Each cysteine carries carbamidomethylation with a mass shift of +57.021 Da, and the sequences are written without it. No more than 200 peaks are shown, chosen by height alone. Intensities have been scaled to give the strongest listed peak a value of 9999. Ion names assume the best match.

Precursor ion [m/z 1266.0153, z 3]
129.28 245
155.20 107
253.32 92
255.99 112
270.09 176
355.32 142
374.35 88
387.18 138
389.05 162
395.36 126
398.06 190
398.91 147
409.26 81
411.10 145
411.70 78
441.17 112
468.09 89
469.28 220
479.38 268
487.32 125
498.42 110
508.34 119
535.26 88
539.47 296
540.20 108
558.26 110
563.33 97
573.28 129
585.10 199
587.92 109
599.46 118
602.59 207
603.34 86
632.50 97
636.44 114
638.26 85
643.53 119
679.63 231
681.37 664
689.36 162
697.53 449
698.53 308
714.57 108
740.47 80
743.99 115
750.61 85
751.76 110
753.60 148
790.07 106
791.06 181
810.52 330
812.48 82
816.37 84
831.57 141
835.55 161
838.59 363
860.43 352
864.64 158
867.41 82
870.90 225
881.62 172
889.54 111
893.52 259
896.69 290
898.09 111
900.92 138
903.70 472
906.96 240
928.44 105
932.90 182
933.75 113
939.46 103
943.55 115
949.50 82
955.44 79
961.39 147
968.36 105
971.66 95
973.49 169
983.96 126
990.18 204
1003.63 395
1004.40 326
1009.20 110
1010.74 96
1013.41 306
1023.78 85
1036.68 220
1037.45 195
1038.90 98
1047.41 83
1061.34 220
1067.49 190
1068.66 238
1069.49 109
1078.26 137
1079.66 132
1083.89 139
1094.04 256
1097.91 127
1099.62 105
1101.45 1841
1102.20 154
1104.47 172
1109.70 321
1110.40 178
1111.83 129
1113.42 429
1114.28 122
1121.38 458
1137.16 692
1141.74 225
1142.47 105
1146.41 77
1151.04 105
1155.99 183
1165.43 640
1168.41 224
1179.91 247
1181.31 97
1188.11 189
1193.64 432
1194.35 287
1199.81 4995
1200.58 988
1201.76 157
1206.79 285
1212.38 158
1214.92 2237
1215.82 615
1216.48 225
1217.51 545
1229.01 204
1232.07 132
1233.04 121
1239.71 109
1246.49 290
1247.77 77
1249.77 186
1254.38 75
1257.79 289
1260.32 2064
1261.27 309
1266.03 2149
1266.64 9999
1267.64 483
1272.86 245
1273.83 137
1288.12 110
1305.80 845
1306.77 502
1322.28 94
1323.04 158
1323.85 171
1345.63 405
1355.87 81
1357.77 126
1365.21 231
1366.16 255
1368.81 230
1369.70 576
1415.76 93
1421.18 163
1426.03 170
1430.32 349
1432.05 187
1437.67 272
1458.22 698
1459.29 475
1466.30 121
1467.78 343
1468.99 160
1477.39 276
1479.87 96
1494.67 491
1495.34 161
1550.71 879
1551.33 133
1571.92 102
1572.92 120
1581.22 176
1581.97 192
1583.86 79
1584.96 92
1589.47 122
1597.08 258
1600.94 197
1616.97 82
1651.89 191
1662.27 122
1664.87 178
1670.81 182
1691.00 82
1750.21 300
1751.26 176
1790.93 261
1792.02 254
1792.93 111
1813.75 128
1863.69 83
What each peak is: y12 1305.80, y17 1790.93, y22^2 1101.45, y23^2 1165.43, y24^2 1214.92, y29^2 1458.22, y31^2 1550.71, y36^3 1199.81, b4 355.32, b7 697.53, b8 810.52, b11 1067.49, b14 1368.81, b15 1467.78, b24^2 1137.16, b37^3 1217.51, parent-18^3 1260.32, y12 iso1 1306.77, y17 iso1 1792.02
Call: LSPGDKVIAGESVDVKPGNAAPIGSMPVGTIVHNVELK (highly likely, 90%)
Formula: C167H279N45O53S
Theoretical neutral mass: 3795.0241 Da
Bond coverage: 13 of 37
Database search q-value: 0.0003
Source protein: Large ribosomal subunit protein uL2 (rplB, A9W4Q4)
Position in protein: 111-148
Species: Methylorubrum extorquens
Measured neutral mass: 3795.024 Da
Order not fixed by the main ion series: L1-S2, P3-G4, D5-V7, G10-E11, S12-D14, P17-A21, P22-G24, S25-M26, P27-L37

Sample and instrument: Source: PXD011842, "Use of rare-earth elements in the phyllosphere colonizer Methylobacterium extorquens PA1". organism=Methylorubrum extorquens PA1. Proteolytic enzyme: trypsin. Fragmentation by HCD; spectra measured on Orbitrap Fusion. Fragments were measured at unit resolution, so match them within 0.5 m/z.